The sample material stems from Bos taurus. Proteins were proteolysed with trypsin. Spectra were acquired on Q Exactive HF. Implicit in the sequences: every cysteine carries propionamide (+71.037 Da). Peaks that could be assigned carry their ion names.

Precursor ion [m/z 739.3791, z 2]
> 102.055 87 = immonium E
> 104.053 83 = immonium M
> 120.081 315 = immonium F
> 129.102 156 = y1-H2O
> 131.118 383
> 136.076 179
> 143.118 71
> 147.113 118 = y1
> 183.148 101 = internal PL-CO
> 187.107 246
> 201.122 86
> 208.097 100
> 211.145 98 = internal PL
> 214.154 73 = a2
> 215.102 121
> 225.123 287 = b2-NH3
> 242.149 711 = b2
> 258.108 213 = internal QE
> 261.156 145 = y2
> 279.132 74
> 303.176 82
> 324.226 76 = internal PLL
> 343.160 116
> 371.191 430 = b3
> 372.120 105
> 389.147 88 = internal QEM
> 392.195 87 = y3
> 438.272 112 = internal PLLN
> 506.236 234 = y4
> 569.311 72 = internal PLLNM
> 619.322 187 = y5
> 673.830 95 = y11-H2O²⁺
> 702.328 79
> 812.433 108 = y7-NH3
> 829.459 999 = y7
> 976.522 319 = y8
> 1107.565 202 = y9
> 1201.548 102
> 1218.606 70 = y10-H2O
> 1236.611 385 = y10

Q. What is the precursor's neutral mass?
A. 1476.744 Da, found by subtracting 1.00728 from the m/z and multiplying the difference by 2.

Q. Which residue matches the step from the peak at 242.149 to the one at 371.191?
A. Difference 129.042, in line with glutamate (E) (residue mass 129.043).

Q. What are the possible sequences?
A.
1) IQEMFPLLNMNK | confident